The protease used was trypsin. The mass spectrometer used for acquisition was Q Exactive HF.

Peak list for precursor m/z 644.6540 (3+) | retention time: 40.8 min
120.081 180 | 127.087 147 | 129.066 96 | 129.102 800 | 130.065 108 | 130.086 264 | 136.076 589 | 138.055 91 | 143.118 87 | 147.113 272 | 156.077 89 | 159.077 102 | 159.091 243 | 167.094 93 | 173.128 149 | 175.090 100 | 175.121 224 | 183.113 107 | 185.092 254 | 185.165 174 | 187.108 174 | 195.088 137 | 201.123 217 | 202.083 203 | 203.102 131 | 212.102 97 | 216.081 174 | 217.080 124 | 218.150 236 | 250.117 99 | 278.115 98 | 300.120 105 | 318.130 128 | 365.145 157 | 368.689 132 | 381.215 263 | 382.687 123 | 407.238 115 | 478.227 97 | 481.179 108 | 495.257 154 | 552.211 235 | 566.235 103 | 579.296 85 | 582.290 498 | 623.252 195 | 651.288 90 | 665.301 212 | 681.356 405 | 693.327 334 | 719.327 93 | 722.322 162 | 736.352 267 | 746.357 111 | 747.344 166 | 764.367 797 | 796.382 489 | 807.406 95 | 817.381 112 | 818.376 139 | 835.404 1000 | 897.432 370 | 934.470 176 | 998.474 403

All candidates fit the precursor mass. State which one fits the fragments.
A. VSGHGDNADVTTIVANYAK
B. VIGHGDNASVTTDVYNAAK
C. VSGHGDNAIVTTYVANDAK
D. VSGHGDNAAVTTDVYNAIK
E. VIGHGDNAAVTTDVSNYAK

E
Totals of matched b and y ions: 5 for A, 7 for B, 4 for C, 2 for D and 16 for E.

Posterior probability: 99%
Labelled peaks: 835.404 [b9], 129.102 [y1-H2O], 764.367 [b8], 136.076 [Imm-Y], 582.290 [y5], 796.382 [y7], 681.356 [y6], 998.474 [y9], 897.432 [y8], 693.327 [b7], 147.113 [y1], 130.086 [y1-NH3], 381.215 [y3], 185.092 [internal TT-H2O], 218.150 [y2], 201.123 [y2-NH3], 202.083 [internal SN], 934.470 [b10], 187.108 [internal VS], 185.165 [a2], 747.344 [b8-NH3], 365.145 [internal SNY], 495.257 [y4], 818.376 [b9-NH3], 195.088 [internal GH], 203.102 [internal TT], 318.130 [internal TTD], 217.080 [internal TD], 382.687 [b8^2], 407.238 [b4], 817.381 [b9-H2O], 746.357 [b8-H2O], 300.120 [internal TTD-H2O], 250.117 [internal NY-CO], 278.115 [internal NY], 478.227 [y4-NH3], 807.406 [a9], 167.094 [internal GH-CO], 579.296 [b6]